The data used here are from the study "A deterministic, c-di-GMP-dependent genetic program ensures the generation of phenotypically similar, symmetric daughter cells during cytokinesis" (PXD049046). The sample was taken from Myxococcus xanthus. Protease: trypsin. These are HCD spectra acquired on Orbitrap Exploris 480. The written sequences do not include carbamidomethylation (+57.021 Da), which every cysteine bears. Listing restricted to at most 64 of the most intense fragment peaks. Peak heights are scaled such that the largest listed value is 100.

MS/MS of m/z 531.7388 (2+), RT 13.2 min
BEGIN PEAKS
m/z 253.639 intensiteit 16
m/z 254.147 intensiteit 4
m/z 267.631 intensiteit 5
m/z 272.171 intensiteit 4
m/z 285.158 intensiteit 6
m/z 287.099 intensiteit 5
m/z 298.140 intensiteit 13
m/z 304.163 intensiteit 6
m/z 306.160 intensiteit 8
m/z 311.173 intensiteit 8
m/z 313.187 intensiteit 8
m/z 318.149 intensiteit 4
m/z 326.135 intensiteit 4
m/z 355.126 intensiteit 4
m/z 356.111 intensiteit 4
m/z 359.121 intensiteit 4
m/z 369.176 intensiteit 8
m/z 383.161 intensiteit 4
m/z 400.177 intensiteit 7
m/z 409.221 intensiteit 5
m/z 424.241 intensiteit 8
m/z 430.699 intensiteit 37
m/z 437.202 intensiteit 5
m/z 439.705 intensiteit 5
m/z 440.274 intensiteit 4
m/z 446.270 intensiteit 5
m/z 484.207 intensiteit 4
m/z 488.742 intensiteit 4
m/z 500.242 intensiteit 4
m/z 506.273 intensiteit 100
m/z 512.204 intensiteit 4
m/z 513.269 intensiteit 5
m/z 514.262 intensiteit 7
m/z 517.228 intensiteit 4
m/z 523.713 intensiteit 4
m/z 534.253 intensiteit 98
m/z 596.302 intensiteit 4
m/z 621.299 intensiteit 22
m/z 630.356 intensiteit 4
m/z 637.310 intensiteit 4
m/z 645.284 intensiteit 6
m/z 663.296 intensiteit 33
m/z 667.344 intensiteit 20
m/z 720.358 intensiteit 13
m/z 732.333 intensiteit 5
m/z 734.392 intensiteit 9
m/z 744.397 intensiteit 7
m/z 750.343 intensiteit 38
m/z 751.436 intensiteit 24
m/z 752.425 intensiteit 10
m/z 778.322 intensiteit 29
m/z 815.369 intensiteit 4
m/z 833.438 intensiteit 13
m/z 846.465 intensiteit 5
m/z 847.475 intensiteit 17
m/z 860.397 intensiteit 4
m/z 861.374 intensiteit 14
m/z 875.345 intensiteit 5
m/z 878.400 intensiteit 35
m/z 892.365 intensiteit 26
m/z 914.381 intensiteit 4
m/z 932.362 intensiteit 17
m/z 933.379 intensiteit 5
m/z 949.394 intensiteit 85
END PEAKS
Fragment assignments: 267.63: y4^2+, 285.16: b3, 287.10: int(GND), 306.16: y2, 359.12: int(NDE), 383.16: b4-17, 400.18: b4, 437.20: y3, 512.20: b5-17, 517.23: y4-17, 534.25: y4, 645.28: y5-18, 663.30: y5, 778.32: y6, 875.35: y7-17, 892.37: y7, 932.36: y8-17, 949.39: y8
Possible identities:
* LGNDEPMMR (prob. 0.99)
PTMs: none; Error: -0.3 ppm; Bonds covered: 7 of 8; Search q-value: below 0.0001; Order not fixed by the main ion series: M8-R9
Probably mixed in: LAQEDPSFR (2+, m/z 531.76): 313.19: b3, 409.22: y3, 506.27: y4, 621.30: y5, 750.34: y6, 878.40: y7